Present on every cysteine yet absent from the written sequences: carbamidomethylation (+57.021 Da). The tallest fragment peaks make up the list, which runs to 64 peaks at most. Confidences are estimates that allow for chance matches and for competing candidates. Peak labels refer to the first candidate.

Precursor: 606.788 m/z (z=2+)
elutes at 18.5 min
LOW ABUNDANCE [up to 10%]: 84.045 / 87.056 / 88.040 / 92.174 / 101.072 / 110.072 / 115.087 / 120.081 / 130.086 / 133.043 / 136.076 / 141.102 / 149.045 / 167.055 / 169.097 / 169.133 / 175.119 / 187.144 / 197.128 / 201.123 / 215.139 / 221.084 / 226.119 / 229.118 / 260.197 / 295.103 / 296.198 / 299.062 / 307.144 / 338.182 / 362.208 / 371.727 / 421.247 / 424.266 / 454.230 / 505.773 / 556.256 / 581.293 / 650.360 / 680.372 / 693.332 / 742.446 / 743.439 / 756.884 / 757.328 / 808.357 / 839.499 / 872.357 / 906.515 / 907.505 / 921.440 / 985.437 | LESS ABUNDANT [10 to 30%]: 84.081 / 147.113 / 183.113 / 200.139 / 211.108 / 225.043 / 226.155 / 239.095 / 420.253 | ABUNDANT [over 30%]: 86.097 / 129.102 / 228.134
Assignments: 175.119 y1 +R, 338.182 y2 +Y, 556.256 y4 +AM(+15.99), 757.328 y6 +SN, 872.357 y7 +D, 985.437 y8 +I, 228.134 b2 +IN, 693.332 y6-CH4SO, 808.357 y7-CH4SO, 921.440 y8-CH4SO, 211.108 b2-NH3, 200.139 a2, 86.097 imm. L/I, 87.056 imm. N, 88.040 imm. D, 136.076 imm. Y
Candidate peptides: {"INIDSNAM(+15.99)YR": 0.99}
Mods: oxidation on M8; Molecular formula: C50H81N15O18S; Calculated monoisotopic mass: 1211.5605 Da; Share of listed intensity explained: 41%; Cleavages seen: 6 of 9; Protein: Succinate--CoA ligase [ADP-forming] subunit beta (sucC, B6EHV6); Location: 216-225

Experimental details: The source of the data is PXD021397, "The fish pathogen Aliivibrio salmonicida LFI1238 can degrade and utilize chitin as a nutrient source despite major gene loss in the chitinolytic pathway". Organism: Aliivibrio salmonicida LFI1238. Recorded for this sample: strain: LFI1238; medium: minimal medium with 1% beta-chitin as sole carbon source; time: mid-exponential phase. The peptides come from proteins digested with trypsin. Peptides were fragmented with HCD and the spectra were recorded on Q Exactive.